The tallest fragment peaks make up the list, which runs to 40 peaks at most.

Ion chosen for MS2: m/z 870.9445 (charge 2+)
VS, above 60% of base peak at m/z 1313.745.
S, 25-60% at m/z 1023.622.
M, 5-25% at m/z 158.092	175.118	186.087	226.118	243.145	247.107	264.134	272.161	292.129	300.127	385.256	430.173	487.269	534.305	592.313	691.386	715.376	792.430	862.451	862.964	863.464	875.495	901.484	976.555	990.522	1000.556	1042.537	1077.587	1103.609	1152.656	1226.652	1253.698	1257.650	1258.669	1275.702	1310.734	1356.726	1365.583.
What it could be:
#1 QYSSPTTIATVMNLSK (firm, 99%)
Mods: none
Theoretical neutral mass: 1739.8764 Da
Matched intensity: 24%
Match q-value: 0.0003
From protein: Peroxisomal bifunctional enzyme (EHHADH, Q08426)
Protein's organism: Homo sapiens
Specificity: one end was not made by the enzyme
Residues whose order the peaks leave open: Q1-Y2, P5-T6, M12-K16
Annotation: a2 (264.134), int(ATV) (272.161), b2 (292.129), y5 (592.313), y6 (691.386), y7 (792.430), y8 (863.464), y9 (976.555), y10 (1077.587), y12-NH3 (1258.669), y12 (1275.702)

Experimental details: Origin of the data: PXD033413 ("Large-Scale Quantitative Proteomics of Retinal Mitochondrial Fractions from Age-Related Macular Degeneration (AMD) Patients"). The specimen is from Homo sapiens. Conditions of this sample: material: retinal pigment epithelium, organelle-enriched fraction; clinical group: no AMD (Minnesota Grading System stage 1). Proteins were proteolysed with trypsin. Spectra were acquired on Orbitrap Fusion Lumos.